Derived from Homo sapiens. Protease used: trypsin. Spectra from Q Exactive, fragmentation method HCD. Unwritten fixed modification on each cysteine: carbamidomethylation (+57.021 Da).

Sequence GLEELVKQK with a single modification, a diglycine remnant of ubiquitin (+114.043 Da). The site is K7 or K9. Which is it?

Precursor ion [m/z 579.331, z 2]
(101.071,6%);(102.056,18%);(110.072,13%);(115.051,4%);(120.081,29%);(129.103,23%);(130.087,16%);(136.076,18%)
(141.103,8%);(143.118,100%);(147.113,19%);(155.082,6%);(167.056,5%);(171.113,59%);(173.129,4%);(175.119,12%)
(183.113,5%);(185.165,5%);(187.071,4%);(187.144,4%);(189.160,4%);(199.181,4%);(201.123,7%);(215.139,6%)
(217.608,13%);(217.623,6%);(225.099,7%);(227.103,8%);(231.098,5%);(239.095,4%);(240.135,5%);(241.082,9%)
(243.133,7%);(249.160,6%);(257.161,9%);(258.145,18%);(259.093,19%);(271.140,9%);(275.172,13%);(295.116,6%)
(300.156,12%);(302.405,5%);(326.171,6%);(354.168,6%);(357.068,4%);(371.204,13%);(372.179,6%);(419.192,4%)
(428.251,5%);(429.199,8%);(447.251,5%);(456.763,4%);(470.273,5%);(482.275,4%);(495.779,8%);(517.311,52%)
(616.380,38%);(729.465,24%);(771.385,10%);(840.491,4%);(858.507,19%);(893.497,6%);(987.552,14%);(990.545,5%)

Putting the modification on K7 matches y(1) at 147.113 and y(2) at 275.172; putting it on K9 does not. Site = K7; peptide = GLEELVK[+114.0429]QK.

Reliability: 99%
Peak identities:
- imm(Q), 101.07
- imm(E), 102.06
- y(1)-18, 129.10
- y(1)-17, 130.09
- a(2), 143.12
- y(1), 147.11
- b(2), 171.11
- internal LE-28, 215.14
- internal EE-28, 231.10
- internal EE-18, 241.08
- internal LE, 243.13
- y(2)-18, 257.16
- y(2)-17, 258.15
- internal EE, 259.09
- y(2), 275.17
- b(3), 300.16
- internal LEE-18, 354.17
- internal K[+114.0429]Q, 371.20
- internal LEE, 372.18
- b(4), 429.20
- internal VK[+114.0429]Q, 470.27
- y(3), 517.31
- y(4), 616.38
- y(5), 729.47
- y(6)-18, 840.49
- y(6), 858.51
- y(7), 987.55